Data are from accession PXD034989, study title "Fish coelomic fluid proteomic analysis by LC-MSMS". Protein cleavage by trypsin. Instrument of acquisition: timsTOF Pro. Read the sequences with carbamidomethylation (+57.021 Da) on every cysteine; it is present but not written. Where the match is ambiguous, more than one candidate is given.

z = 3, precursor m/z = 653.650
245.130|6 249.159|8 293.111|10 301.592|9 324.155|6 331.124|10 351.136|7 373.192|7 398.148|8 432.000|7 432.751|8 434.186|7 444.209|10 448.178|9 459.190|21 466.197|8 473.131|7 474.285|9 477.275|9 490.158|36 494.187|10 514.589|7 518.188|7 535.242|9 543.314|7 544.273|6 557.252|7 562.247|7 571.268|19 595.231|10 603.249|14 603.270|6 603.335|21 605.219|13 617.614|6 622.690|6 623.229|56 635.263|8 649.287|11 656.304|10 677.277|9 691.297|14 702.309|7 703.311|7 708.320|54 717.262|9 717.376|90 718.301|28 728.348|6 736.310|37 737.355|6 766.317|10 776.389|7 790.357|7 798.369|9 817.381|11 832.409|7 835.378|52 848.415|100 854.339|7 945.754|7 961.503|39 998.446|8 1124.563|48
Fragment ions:
y5: 603.34
y6: 717.38
y7: 848.42
y8: 961.50
y9: 1124.56
b4: 331.12
b5: 494.19
b6: 623.23
b7: 736.31
b8: 835.38
b9: 998.45
b6-H2O: 605.22
b7-H2O: 718.30
a6: 595.23
a7: 708.32
int. IM: 245.13
int. EY: 293.11
int. MNED: 490.16
int. EYEL: 535.24
Leading candidate: SGGEYELVYIMNEDVLK
Confidence: almost certain
Lower-ranked matches: none close
Modified residues: none
Calculated mass: 1957.9343 Da
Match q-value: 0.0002
Observed mass: 1957.928 Da
Residues the ladder does not order: S1-E4, E13-K17